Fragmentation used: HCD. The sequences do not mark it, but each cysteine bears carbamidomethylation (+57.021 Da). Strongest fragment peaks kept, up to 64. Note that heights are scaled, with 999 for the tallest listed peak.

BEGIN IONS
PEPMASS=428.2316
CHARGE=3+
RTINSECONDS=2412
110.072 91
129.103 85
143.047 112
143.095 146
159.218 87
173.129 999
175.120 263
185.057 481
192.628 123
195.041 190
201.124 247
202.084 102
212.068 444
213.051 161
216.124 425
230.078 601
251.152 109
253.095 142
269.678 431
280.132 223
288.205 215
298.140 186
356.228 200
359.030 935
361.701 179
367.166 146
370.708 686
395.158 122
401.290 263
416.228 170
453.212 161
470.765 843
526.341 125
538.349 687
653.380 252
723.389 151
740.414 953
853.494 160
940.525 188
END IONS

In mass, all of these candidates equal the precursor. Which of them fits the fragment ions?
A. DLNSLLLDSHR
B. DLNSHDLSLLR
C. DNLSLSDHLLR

Candidate C.

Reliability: confident, 99%
Identified fragments: imm(H) at 110.07, internal-LS-CO at 173.13, y1+ at 175.12, internal-LS at 201.12, a2+ at 202.08, b2-H2O+ at 212.07, b2-NH3+ at 213.05, b2+ at 230.08, internal-HL at 251.15, internal-DH at 253.10, y4++ at 269.68, y2+ at 288.21, y6-H2O++ at 361.70, y6++ at 370.71, y3+ at 401.29, internal-LSDH at 453.21, y8++ at 470.77, y4+ at 538.35, y5+ at 653.38, y6-NH3+ at 723.39, y6+ at 740.41, y7+ at 853.49, y8+ at 940.53